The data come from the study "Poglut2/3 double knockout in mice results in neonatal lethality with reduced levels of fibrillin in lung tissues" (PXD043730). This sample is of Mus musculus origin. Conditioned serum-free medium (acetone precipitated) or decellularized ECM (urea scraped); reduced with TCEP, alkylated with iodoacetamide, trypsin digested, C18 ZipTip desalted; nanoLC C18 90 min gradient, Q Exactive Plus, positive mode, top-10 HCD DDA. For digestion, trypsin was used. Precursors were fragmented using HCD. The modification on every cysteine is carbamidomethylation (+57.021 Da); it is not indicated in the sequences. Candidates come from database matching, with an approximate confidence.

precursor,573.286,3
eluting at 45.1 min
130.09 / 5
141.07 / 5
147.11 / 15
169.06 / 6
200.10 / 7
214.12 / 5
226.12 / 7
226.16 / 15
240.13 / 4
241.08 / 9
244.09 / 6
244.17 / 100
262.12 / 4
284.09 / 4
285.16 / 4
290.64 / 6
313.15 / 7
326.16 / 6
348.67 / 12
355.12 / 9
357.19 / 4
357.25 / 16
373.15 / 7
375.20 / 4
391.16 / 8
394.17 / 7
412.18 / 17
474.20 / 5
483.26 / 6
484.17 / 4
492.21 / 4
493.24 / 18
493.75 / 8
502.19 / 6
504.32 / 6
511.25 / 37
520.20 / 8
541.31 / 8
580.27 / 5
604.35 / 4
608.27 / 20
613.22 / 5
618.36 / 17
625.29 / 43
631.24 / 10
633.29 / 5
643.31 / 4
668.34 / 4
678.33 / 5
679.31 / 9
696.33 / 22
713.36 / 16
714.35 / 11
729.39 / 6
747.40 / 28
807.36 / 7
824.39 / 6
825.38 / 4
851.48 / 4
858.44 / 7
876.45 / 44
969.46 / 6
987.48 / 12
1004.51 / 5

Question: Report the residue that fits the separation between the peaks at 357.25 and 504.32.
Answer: The spacing comes out at 147.07. That corresponds to phenylalanine (F), residue mass 147.07.

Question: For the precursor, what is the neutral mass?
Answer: Evaluating 3 × (m/z − 1.00728) gives 1716.836 Da.

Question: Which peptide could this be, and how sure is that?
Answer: {"EGDKVNAQEENFLPK": "99%"}

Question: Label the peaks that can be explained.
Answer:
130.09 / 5 y1-NH3
141.07 / 5 none
147.11 / 15 y1
169.06 / 6 b2-H2O
200.10 / 7 AQ internal
214.12 / 5 VN internal
226.12 / 7 none
226.16 / 15 y2-H2O
240.13 / 4 none
241.08 / 9 none
244.09 / 6 EN internal
244.17 / 100 y2
262.12 / 4 NF internal
284.09 / 4 b3-H2O
285.16 / 4 VNA internal
290.64 / 6 none
313.15 / 7 b6-H2O^2
326.16 / 6 none
348.67 / 12 b7-H2O^2
355.12 / 9 none
357.19 / 4 none
357.25 / 16 y3
373.15 / 7 none
375.20 / 4 NFL internal
391.16 / 8 ENF internal
394.17 / 7 none
412.18 / 17 b4-H2O
474.20 / 5 none
483.26 / 6 none
484.17 / 4 none
492.21 / 4 none
493.24 / 18 none
493.75 / 8 y8-H2O^2
502.19 / 6 none
504.32 / 6 y4
511.25 / 37 b5-H2O
520.20 / 8 EENF internal
541.31 / 8 none
580.27 / 5 none
604.35 / 4 none
608.27 / 20 none
613.22 / 5 none
618.36 / 17 y5
625.29 / 43 b6-H2O
631.24 / 10 none
633.29 / 5 none
643.31 / 4 b6
668.34 / 4 none
678.33 / 5 none
679.31 / 9 none
696.33 / 22 b7-H2O
713.36 / 16 none
714.35 / 11 none
729.39 / 6 y6-H2O
747.40 / 28 y6
807.36 / 7 none
824.39 / 6 b8-H2O
825.38 / 4 none
851.48 / 4 none
858.44 / 7 y7-H2O
876.45 / 44 y7
969.46 / 6 none
987.48 / 12 y8-NH3
1004.51 / 5 y8